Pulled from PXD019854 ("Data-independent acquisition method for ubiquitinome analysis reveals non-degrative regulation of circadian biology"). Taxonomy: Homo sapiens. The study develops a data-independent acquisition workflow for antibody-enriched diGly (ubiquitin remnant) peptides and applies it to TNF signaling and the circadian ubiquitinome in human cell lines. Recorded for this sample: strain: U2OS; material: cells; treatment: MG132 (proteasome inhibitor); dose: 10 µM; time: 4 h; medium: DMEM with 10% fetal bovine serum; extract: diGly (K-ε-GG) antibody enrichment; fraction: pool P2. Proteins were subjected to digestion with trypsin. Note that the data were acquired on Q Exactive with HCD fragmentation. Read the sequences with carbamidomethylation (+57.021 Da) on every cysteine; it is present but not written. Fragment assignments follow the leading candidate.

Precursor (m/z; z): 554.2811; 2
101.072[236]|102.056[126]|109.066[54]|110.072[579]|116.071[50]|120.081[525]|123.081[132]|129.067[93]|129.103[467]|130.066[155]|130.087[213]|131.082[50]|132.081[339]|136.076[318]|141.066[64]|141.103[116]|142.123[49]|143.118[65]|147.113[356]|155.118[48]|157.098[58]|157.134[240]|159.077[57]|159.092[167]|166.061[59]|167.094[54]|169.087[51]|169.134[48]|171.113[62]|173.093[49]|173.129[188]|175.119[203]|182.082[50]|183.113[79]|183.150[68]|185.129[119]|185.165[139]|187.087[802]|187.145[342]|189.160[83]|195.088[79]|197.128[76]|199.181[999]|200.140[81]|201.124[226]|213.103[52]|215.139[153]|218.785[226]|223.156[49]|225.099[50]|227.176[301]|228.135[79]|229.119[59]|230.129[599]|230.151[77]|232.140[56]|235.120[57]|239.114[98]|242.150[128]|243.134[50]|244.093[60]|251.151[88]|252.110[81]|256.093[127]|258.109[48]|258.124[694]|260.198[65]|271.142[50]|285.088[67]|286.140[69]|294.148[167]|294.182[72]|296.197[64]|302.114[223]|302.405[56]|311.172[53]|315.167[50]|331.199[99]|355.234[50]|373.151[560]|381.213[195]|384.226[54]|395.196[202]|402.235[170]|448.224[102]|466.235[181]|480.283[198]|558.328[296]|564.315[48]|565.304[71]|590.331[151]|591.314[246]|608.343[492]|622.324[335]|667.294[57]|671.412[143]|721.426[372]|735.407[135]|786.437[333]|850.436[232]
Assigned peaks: 147.113 (y1 +K); 294.148 (y2 +M(ox)); 395.196 (y3 +T); 466.235 (y4 +A); 565.304 (y5 +V); 622.324 (y6 +G); 735.407 (y7 +I); 850.436 (y8 +D); 258.124 (b2 +AW); 373.151 (b3 +D); 129.103 (y1-H2O); 130.087 (y1-NH3); 230.151 (y2-CH4SO); 331.199 (y3-CH4SO); 402.235 (y4-CH4SO); 448.224 (y4-H2O); 558.328 (y6-CH4SO); 671.412 (y7-CH4SO); 786.437 (y8-CH4SO); 230.129 (a2); 228.135 (int. GVA); 286.140 (int. DIG); 159.092 (imm. W)
Putative IDs:
- AWDIGVATM(ox)K (99%)
PTMs: oxidation on M9 | Mass error: +4.2 ppm | Explained intensity: 33% | Backbone bonds with an ion: 8 of 9 | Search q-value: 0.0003 | Species: Homo sapiens